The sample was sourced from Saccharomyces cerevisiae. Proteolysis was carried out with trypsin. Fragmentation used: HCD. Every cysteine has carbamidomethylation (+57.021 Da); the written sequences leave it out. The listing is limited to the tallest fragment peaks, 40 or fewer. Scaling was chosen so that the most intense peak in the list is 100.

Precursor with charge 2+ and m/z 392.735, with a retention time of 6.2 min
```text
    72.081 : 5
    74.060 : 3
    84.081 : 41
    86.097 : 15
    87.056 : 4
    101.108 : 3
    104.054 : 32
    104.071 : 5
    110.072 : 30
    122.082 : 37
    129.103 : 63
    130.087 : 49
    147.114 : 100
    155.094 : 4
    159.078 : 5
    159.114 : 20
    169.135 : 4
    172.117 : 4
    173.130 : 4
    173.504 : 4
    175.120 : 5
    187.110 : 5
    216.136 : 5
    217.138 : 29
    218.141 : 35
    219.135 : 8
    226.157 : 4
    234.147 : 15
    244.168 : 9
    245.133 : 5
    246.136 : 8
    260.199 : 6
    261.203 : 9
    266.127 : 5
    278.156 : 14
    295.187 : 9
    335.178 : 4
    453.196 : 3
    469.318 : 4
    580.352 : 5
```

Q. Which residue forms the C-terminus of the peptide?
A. The residue is lysine (K).

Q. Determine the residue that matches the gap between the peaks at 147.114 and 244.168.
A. The distance between the peaks is 97.054, which fits the residue mass of proline (P), 97.053.

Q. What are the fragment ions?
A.
- y1+, 147.114
- y2+, 244.168
- y4+, 469.318
- b2+, 187.110
- y1-H2O+, 129.103
- y1-NH3+, 130.087
- y2-H2O+, 226.157
- y5-H2O+, 580.352
- a2+, 159.114
- Imm-V, 72.081
- Imm-K-NH3, 84.081
- Imm-K, 101.108

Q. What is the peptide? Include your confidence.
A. SVEPKPK (high)